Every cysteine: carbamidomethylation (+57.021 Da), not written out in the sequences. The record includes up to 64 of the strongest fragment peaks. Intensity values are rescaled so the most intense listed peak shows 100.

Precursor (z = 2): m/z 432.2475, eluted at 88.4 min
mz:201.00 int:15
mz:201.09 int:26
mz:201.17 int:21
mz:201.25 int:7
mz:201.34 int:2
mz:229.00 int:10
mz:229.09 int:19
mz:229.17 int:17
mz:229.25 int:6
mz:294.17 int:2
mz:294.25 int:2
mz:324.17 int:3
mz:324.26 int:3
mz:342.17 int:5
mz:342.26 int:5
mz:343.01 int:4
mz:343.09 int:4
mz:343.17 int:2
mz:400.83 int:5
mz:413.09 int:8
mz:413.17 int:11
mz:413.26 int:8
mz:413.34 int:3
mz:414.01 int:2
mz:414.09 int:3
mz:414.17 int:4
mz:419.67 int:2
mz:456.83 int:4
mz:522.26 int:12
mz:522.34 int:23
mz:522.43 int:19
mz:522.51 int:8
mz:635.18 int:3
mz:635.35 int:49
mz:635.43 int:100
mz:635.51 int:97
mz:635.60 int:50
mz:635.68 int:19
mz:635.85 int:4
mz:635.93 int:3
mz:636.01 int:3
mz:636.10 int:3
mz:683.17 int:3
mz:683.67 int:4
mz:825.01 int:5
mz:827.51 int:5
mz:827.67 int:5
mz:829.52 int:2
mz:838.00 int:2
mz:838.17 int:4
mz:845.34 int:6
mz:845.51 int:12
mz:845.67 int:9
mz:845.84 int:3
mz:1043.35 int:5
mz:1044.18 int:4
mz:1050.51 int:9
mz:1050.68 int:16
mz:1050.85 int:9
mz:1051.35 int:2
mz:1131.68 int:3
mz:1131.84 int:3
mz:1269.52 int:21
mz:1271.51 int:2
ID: [+42.0106]-SVIDIFK - 0.90
PTMs: acetylation on the N-terminus | Chemical formula: C41H66N8O12 | Calculated mass: 862.4800 Da | Bond coverage: 3 of 6 | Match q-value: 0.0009 | From protein: Phosphate acetyltransferase (pta, P47541) | Observed mass: 862.480 Da | Order not shown by the fragments: S1-V2, D4-I5, F6-K7
Fragment ions:
mz:201.00 int:15 = unknown
mz:201.09 int:26 = a2
mz:201.17 int:21 = unknown
mz:201.25 int:7 = unknown
mz:201.34 int:2 = unknown
mz:229.00 int:10 = unknown
mz:229.09 int:19 = b2
mz:229.17 int:17 = unknown
mz:229.25 int:6 = unknown
mz:294.17 int:2 = unknown
mz:294.25 int:2 = y2
mz:324.17 int:3 = unknown
mz:324.26 int:3 = b3-H2O
mz:342.17 int:5 = unknown
mz:342.26 int:5 = b3
mz:343.01 int:4 = unknown
mz:343.09 int:4 = unknown
mz:343.17 int:2 = unknown
mz:400.83 int:5 = unknown
mz:413.09 int:8 = unknown
mz:413.17 int:11 = unknown
mz:413.26 int:8 = unknown
mz:413.34 int:3 = unknown
mz:414.01 int:2 = unknown
mz:414.09 int:3 = unknown
mz:414.17 int:4 = unknown
mz:419.67 int:2 = unknown
mz:456.83 int:4 = unknown
mz:522.26 int:12 = unknown
mz:522.34 int:23 = y4
mz:522.43 int:19 = unknown
mz:522.51 int:8 = unknown
mz:635.18 int:3 = unknown
mz:635.35 int:49 = unknown
mz:635.43 int:100 = y5
mz:635.51 int:97 = unknown
mz:635.60 int:50 = unknown
mz:635.68 int:19 = unknown
mz:635.85 int:4 = unknown
mz:635.93 int:3 = unknown
mz:636.01 int:3 = unknown
mz:636.10 int:3 = unknown
mz:683.17 int:3 = unknown
mz:683.67 int:4 = unknown
mz:825.01 int:5 = unknown
mz:827.51 int:5 = unknown
mz:827.67 int:5 = unknown
mz:829.52 int:2 = unknown
mz:838.00 int:2 = unknown
mz:838.17 int:4 = unknown
mz:845.34 int:6 = unknown
mz:845.51 int:12 = unknown
mz:845.67 int:9 = unknown
mz:845.84 int:3 = unknown
mz:1043.35 int:5 = unknown
mz:1044.18 int:4 = unknown
mz:1050.51 int:9 = unknown
mz:1050.68 int:16 = unknown
mz:1050.85 int:9 = unknown
mz:1051.35 int:2 = unknown
mz:1131.68 int:3 = unknown
mz:1131.84 int:3 = unknown
mz:1269.52 int:21 = unknown
mz:1271.51 int:2 = unknown

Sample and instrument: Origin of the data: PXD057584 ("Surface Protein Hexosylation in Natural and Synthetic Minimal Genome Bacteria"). The study's record names Mycoplasmoides genitalium G37 and Mycoplasma mycoides subsp. capri str. GM12. The sample: strain: JCVI-Syn3A; material: membrane-enriched cell fraction; genotype: synthetic minimal genome; medium: SP4 medium with 3 mg/mL maltose; time: stationary phase; extract: trypsin/Lys-C digest, C18 cleanup. The peptides result from digestion with trypsin. MS instrument: LTQ Orbitrap Velos Pro. Fragment tolerance: 0.5 m/z.